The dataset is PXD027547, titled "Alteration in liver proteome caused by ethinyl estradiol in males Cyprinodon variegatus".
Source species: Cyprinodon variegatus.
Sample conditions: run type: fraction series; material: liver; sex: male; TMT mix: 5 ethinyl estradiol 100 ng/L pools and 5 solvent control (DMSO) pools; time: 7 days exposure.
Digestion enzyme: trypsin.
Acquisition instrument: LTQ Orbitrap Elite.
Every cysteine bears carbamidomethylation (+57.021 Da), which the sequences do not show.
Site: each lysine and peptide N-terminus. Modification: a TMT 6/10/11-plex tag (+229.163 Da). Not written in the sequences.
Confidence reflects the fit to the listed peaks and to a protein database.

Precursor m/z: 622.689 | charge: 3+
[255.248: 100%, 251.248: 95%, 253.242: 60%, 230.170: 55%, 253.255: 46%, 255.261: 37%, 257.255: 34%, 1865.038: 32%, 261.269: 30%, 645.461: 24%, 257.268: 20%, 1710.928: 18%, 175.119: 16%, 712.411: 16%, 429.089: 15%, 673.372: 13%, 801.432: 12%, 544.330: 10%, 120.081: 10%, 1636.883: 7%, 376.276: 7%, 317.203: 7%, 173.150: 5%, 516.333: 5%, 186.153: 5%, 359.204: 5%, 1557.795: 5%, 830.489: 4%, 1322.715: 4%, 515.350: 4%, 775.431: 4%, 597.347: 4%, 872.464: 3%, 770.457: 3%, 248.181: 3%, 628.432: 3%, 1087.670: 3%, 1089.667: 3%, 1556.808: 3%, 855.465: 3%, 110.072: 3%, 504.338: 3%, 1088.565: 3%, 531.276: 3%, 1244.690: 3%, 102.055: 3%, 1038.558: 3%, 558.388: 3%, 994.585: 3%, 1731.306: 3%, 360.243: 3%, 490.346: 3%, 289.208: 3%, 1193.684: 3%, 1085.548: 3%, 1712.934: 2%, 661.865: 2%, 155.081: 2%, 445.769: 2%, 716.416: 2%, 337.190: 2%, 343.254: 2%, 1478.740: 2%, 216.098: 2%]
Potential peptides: {"SAGVEAGAFSDLKR": "99%"}
Modified residues: only the fixed ones
Monoisotopic mass: 1865.0413 Da
From protein: Decorin (A0A3Q2E4X5)
Location: 186-199
Organism: Cyprinodon variegatus
Neutral mass: 1865.045 Da
Residues whose order the peaks leave open: A2-V4, A6-G7, F9-D11, L12-K13
Annotated peaks: y1 175.119; y3 645.461; y6 994.585; y9 1193.684; y9 2+ 597.347; y10 1322.715; y10 2+ 661.865; y13 2+ 775.431; b1 317.203; b4 544.330; b5 673.372; b7 801.432; b8 872.464; y2-NH3 515.350; y3-NH3 628.432; y5-NH3 830.489; b10-H2O 1088.565; a1 289.208; a2 360.243; a4 516.333; imm. E 102.055; imm. F 120.081; cleaved tag 230.170